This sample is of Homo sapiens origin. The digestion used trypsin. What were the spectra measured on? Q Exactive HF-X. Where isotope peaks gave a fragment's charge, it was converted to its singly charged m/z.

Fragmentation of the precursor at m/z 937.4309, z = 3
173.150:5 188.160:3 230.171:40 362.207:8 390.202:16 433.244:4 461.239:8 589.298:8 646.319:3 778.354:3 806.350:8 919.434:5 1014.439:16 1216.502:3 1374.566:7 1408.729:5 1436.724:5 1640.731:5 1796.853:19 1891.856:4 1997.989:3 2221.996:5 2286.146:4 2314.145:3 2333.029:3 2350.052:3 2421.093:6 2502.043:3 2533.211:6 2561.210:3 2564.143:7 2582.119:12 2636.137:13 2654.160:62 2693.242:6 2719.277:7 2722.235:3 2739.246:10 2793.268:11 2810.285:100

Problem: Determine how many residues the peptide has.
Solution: Residue count: 18.

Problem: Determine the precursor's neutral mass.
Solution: Subtract 1.00728 from the m/z and multiply the result by 3: 2809.271 Da.

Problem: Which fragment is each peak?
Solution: y6 1014.439; y8 1216.502; y10 1374.566; y12 1891.856; y15 2221.996; y16 2350.052; y17 2421.093; b1 390.202; b2 461.239; b3 589.298; b4 646.319; b5 806.350; b6 919.434; b8 1436.724; b12 1796.853; b14 2314.145; b16 2561.210; y16-NH3 2333.029; a1 362.207; a2 433.244; a5 778.354; a8 1408.729; a14 2286.146; a16 2533.211; parent 2810.285; intact tag 230.171

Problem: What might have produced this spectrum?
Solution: (+229.16)-C(+57.02)AQGC(+57.02)IC(+57.02)K(+229.16)GTSDK(+229.16)C(+57.02)SC(+57.02)C(+57.02)A [99%]